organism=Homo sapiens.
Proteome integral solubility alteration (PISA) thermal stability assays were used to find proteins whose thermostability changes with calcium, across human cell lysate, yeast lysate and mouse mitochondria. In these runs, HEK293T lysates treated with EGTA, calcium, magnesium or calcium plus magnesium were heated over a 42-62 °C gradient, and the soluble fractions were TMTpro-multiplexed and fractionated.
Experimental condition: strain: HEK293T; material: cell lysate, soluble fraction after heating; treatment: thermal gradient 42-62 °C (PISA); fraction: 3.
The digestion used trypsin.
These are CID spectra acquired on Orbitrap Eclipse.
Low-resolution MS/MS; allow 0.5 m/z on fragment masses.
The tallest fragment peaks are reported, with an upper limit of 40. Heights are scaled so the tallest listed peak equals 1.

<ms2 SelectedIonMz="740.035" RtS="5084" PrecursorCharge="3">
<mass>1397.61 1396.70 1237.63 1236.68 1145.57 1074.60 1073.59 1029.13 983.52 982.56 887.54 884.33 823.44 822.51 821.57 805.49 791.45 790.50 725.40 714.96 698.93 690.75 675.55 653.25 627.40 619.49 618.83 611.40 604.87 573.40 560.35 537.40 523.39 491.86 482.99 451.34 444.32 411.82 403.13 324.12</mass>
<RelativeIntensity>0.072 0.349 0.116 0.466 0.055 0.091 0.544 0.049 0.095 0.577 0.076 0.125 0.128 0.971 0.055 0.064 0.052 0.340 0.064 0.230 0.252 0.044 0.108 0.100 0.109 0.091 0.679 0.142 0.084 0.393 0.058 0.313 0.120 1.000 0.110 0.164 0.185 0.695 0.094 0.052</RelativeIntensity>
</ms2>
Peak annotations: 411.82: y(4)^2; 444.32: b(6)^2; 451.34: y(1); 491.86: y(5)^2; 537.40: b(7)^2; 573.40: y(6)^2; 611.40: y(2); 618.83: b(8)^2; 675.55: b(4); 698.93: b(9)^2; 714.96: y(8)^2; 725.40: y(3); 790.50: b(5); 791.45: b(5)+i; 805.49: y(4)-NH3; 822.51: y(4); 823.44: y(4)+i; 884.33: b(12)^2; 887.54: b(6); 982.56: y(5); 983.52: y(5)+i; 1073.59: b(7); 1074.60: b(7)+i; 1145.57: y(6); 1236.68: b(8); 1237.63: b(8)+i; 1396.70: b(9); 1397.61: b(9)+i
Possible sequences:
1. [TMTpro]-LGAEDPWYC[Carbamidomethyl]PNC[Carbamidomethyl]K[TMTpro]	99%
PTMs: a TMTpro tag on the N-terminus, carbamidomethylation on C9, carbamidomethylation on C12 and a TMTpro tag on K13
Molecular formula: C86[13C]14H150N20[15N]4O28S2
Matched intensity: 90%
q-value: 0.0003
Protein match: Ubiquitin carboxyl-terminal hydrolase 15 (USP15, Q9Y4E8)
Residues: 801-813
Organism: Homo sapiens
Observed mass: 2217.083 Da